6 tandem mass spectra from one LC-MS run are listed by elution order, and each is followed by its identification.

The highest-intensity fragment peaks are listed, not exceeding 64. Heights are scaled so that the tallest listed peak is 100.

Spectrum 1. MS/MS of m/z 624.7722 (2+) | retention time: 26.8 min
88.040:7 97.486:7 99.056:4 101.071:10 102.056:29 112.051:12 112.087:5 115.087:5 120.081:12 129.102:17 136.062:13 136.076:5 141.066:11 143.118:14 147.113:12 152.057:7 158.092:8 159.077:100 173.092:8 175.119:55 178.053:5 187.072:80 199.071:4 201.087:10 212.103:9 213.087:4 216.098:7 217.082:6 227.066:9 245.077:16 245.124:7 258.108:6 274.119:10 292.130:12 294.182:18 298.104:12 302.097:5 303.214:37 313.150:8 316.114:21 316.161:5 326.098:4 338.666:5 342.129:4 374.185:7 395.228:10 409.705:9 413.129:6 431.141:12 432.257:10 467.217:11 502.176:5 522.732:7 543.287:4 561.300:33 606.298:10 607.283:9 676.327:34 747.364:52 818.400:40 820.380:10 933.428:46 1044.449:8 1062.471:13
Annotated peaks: 175.119 -> y1 | 303.214 -> y2 | 432.257 -> y3 | 561.300 -> y4 | 676.327 -> y5 | 338.666 -> y5(2+) | 747.364 -> y6 | 374.185 -> y6(2+) | 818.400 -> y7 | 409.705 -> y7(2+) | 933.428 -> y8 | 467.217 -> y8(2+) | 1062.471 -> y9 | 187.072 -> b2 | 316.114 -> b3 | 431.141 -> b4 | 502.176 -> b5 | 158.092 -> y1-NH3 | 543.287 -> y4-H2O | 522.732 -> y9-H2O(2+) | 298.104 -> b3-H2O | 413.129 -> b4-H2O | 88.040 -> a1 | 159.077 -> a2 | 173.092 -> internal AE-CO | 201.087 -> internal AE | 217.082 -> internal ED-CO | 227.066 -> internal ED-H2O | 245.077 -> internal ED | 258.108 -> internal DAA | 102.056 -> imm(E) | 112.087 -> imm(R-NH3)
Candidate sequences:
* DAEDAADEEKR | 0.99
Backbone bonds with an ion: 9 of 10
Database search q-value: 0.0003
Observed mass: 1247.530 Da
Order taken from the database: D1-A2

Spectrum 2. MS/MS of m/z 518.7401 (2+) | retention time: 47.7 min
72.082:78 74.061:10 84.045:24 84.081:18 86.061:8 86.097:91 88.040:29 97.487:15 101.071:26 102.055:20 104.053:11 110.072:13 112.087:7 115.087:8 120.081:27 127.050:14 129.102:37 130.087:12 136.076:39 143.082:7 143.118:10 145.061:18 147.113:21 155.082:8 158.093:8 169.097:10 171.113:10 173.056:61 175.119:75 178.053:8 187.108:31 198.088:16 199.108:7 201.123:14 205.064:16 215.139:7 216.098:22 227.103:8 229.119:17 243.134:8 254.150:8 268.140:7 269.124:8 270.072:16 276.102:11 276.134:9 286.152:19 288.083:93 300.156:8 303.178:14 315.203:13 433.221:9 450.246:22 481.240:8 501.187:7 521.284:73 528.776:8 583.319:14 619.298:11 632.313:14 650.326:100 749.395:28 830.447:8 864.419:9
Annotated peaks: 175.119 -> y1 | 303.178 -> y2 | 450.246 -> y3 | 521.284 -> y4 | 650.326 -> y5 | 749.395 -> y6 | 864.419 -> y7 | 173.056 -> b2 | 288.083 -> b3 | 158.093 -> y1-NH3 | 286.152 -> y2-NH3 | 433.221 -> y3-NH3 | 632.313 -> y5-H2O | 270.072 -> b3-H2O | 88.040 -> a1 | 145.061 -> a2 | 201.123 -> internal VE-CO | 229.119 -> internal VE | 276.134 -> internal FQ | 300.156 -> internal VEA | 72.082 -> imm(V) | 84.045 -> imm(E-H2O) | 101.071 -> imm(Q) | 102.055 -> imm(E) | 112.087 -> imm(R-NH3) | 120.081 -> imm(F)
Candidate sequences:
* DGDVEAFQR | 0.99
Backbone bonds with an ion: 7 of 8
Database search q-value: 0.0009
Observed mass: 1035.466 Da
Order taken from the database: D1-G2

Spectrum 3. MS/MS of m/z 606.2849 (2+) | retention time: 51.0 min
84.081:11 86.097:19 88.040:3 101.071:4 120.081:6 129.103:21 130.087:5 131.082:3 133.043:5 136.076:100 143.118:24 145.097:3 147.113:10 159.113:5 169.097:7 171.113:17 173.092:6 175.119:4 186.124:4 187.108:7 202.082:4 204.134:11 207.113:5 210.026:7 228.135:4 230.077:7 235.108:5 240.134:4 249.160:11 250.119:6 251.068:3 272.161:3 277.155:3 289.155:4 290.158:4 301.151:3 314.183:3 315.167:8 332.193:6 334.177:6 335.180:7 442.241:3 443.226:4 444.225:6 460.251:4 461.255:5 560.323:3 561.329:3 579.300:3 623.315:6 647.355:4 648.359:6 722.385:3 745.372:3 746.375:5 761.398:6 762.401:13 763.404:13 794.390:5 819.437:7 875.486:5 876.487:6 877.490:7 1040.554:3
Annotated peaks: 147.113 -> y1 | 579.300 -> y5 | 794.390 -> y7 | 187.108 -> b2 | 129.103 -> y1-H2O | 130.087 -> y1-NH3 | 169.097 -> b2-H2O | 240.134 -> b3-H2O | 159.113 -> a2 | 84.081 -> imm(K-NH3) | 86.097 -> imm(L/I) | 101.071 -> imm(Q) | 133.043 -> imm(C(cam))
Candidate sequences:
* VSAC[Carbamidomethyl]SQGMMIK | 0.90
Backbone bonds with an ion: 4 of 10
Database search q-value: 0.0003
Observed mass: 1210.555 Da
Order taken from the database: V1-S2, A3-C4, S5-Q6, G7-I10

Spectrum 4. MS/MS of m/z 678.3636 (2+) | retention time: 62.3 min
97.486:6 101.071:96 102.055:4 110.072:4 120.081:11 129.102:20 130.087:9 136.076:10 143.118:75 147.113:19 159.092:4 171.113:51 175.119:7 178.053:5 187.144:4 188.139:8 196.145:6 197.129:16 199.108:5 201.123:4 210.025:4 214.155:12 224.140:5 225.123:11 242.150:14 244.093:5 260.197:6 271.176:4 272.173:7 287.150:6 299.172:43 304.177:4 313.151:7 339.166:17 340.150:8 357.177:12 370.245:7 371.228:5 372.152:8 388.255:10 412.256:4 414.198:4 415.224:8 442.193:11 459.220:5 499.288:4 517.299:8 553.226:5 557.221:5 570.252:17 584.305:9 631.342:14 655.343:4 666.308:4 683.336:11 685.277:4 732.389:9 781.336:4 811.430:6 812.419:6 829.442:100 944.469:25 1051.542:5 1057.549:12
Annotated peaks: 147.113 -> y1 | 260.197 -> y2 | 388.255 -> y3 | 517.299 -> y4 | 631.342 -> y5 | 732.389 -> y6 | 829.442 -> y7 | 415.224 -> y7(2+) | 944.469 -> y8 | 1057.549 -> y9 | 171.113 -> b2 | 299.172 -> b3 | 412.256 -> b4 | 129.102 -> y1-H2O | 130.087 -> y1-NH3 | 370.245 -> y3-H2O | 371.228 -> y3-NH3 | 499.288 -> y4-H2O | 811.430 -> y7-H2O | 812.419 -> y7-NH3 | 584.305 -> y10-H2O(2+) | 143.118 -> a2 | 271.176 -> a3 | 199.108 -> internal PT | 214.155 -> internal LQ-CO | 242.150 -> internal LQ | 244.093 -> internal NE | 313.151 -> internal PTN | 357.177 -> internal QLD | 372.152 -> internal NEQ | 442.193 -> internal PTNE | 570.252 -> internal PTNEQ | 683.336 -> internal PTNEQL | 101.071 -> imm(Q) | 102.055 -> imm(E)
Candidate sequences:
* GLQLDPTNEQLK | 0.99
Backbone bonds with an ion: 10 of 11
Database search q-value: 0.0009
Observed mass: 1354.713 Da
Order taken from the database: G1-L2

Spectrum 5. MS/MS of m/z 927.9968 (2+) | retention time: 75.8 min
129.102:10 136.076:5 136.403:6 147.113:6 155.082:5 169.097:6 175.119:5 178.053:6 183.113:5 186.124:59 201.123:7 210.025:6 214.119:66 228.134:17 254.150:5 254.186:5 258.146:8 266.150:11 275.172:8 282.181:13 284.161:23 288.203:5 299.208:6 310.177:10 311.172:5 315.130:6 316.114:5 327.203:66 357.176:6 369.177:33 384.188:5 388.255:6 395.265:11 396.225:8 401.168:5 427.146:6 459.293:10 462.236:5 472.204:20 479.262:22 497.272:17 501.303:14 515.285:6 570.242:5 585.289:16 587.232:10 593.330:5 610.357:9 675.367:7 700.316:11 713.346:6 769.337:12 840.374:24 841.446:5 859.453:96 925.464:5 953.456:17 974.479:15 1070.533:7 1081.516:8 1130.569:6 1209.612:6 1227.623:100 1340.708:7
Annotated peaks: 147.113 -> y1 | 275.172 -> y2 | 388.255 -> y3 | 459.293 -> y4 | 675.367 -> y6 | 859.453 -> y8 | 974.479 -> y9 | 1130.569 -> y11 | 1227.623 -> y12 | 1340.708 -> y13 | 214.119 -> b2 | 327.203 -> b3 | 515.285 -> b5 | 129.102 -> y1-H2O | 258.146 -> y2-NH3 | 841.446 -> y8-H2O | 1209.612 -> y12-H2O | 310.177 -> b3-NH3 | 396.225 -> b4-H2O | 497.272 -> b5-H2O | 610.357 -> b6-H2O | 186.124 -> a2 | 299.208 -> a3 | 155.082 -> internal PG | 183.113 -> internal LS-H2O | 201.123 -> internal LS | 254.150 -> internal PGV | 369.177 -> internal PGVD | 401.168 -> internal PSSE | 472.204 -> internal PSSEA | 585.289 -> internal PSSEAI
Candidate sequences:
* NVLSTLPGVDPSSEAIQK | 0.99
Backbone bonds with an ion: 12 of 17
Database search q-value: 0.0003
Observed mass: 1853.979 Da
Order taken from the database: N1-V2, S4-T5, G8-V9, P11-S12, S13-E14

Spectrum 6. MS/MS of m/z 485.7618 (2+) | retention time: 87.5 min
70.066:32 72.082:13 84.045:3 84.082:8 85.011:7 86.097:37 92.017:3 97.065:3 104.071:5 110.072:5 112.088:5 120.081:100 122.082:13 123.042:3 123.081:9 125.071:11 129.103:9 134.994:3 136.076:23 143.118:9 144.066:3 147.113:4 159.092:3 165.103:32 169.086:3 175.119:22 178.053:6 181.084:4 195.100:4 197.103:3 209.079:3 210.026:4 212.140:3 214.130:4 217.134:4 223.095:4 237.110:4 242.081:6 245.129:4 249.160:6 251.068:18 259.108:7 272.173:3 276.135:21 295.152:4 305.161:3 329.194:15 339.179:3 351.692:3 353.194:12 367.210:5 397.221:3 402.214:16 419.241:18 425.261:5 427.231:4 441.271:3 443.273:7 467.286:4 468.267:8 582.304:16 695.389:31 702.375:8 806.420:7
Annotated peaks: 175.119 -> y1 | 419.241 -> y3 | 582.304 -> y4 | 695.389 -> y5 | 276.135 -> b2 | 305.161 -> y2-NH3 | 402.214 -> y3-NH3 | 806.420 -> y6-NH3 | 259.108 -> b2-NH3 | 217.134 -> internal PF-CO | 245.129 -> internal PF | 70.066 -> imm(P) | 84.045 -> imm(Q-NH3) | 86.097 -> imm(L/I) | 112.088 -> imm(R-NH3) | 120.081 -> imm(F) | 136.076 -> imm(Y)
Candidate sequences:
* FQLYPFR | 0.95
Backbone bonds with an ion: 4 of 6
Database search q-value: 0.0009
Observed mass: 969.509 Da
Order taken from the database: F1-Q2, P5-F6

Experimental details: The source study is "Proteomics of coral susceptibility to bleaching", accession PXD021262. The study asks how coral proteomes relate to susceptibility to thermal bleaching. Colonies of Montipora capitata were split in half; one half was heated to 30°C to induce bleaching while the other stayed at ambient 25°C, and samples were taken before bleaching and at time points through recovery. Proteins were proteolysed with trypsin. Fragmentation: HCD; instrument: Q Exactive.